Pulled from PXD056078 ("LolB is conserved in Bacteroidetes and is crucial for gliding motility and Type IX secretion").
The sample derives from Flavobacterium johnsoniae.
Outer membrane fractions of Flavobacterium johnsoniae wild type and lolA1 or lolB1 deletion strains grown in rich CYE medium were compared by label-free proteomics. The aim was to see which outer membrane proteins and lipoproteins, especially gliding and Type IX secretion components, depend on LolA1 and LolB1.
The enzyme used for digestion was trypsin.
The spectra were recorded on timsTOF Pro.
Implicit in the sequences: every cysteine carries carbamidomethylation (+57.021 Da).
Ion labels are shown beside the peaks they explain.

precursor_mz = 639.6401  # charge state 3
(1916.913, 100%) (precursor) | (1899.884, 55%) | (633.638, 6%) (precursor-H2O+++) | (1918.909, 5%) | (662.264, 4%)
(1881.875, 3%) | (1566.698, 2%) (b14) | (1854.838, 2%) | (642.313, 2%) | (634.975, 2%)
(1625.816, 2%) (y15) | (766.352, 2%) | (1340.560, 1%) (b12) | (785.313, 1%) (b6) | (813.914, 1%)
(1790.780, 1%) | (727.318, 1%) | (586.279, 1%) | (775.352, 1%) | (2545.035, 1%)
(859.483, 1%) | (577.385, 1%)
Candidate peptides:
  QYNLDLPNTAGDILFGK with a calcium ion in place of two protons (+37.947 Da) (unlocalised), possible
Precursor neutral mass: 1915.898 Da